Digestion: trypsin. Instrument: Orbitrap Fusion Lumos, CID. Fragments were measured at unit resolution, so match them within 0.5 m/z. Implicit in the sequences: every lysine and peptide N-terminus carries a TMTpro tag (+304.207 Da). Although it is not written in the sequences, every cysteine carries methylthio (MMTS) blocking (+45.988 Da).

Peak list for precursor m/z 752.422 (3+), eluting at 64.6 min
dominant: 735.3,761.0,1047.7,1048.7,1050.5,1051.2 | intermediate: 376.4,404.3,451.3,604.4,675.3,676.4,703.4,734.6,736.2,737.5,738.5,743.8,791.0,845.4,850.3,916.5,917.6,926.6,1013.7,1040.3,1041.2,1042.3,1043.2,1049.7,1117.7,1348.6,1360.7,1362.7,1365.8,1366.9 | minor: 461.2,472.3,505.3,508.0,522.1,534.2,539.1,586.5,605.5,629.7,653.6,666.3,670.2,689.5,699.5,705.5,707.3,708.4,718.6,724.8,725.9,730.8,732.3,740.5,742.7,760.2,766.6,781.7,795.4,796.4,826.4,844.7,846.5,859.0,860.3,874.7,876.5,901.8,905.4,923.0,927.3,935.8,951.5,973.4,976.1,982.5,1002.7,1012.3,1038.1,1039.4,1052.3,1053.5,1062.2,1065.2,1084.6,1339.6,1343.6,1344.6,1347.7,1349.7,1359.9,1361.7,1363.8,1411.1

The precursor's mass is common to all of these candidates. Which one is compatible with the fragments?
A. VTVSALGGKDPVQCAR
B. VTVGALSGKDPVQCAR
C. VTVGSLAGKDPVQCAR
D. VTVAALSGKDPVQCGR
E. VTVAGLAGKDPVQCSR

VTVAGLAGKDPVQCSR, listed as E. Compare the matched b and y ions: 6 for A, 10 for B, 6 for C, 11 for D and 23 for E.

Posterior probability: 99%
Marked peaks: 735.3: y6+; 761.0: b10++; 926.6: y15++; 736.2: y6+ isotope; 404.3: b1+; 604.4: b3+; 703.4: b9++; 845.4: b6+; 916.5: b7+; 605.5: b3+ isotope; 826.4: y13++; 505.3: b2+; 846.5: b6+ isotope; 923.0: b13++; 1339.6: y9+; 859.0: b12++